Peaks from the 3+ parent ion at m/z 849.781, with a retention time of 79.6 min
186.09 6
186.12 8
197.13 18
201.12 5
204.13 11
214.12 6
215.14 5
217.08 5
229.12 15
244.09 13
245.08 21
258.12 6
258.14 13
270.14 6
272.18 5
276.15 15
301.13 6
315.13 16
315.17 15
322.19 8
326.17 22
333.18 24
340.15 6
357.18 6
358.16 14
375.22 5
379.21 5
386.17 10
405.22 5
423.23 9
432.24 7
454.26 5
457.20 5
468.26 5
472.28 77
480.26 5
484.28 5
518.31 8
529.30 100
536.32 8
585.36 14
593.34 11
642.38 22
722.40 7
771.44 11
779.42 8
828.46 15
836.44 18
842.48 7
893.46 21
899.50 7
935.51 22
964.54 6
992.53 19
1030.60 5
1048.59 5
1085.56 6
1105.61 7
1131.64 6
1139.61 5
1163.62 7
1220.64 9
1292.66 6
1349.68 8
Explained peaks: y2+ at 276.15; y3+ at 375.22; y4+ at 472.28; y5+ at 585.36; y6+ at 771.44; y7+ at 842.48; y9+ at 1085.56; b3+ at 322.19; b4+ at 423.23; b5+ at 536.32; b6+ at 722.40; b7+ at 836.44; b8+ at 935.51; b8++ at 468.26; b9+ at 1048.59; b10+ at 1163.62; b11+ at 1349.68; y2-H2O+ at 258.14; y4-H2O+ at 454.26; b4-H2O+ at 405.22; b5-H2O+ at 518.31; int(DQA) at 315.13; int(PVE) at 326.17; int(LDQ) at 357.18
Best match: AIHTLWNVLDE[Carbamidomethyl]LDQAWLPVEK [less likely]; alternatively AIHTLWNVLD[Carbamidomethyl]ELDQAWLPVEK [less likely]; alternatively AIHTLWNVLDELDQAWLPVEK[Carbamidomethyl] [less likely]
The fragments leave the site open.

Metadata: Organism: Escherichia coli. Digested with trypsin. Instrument = Q Exactive; fragmentation = HCD.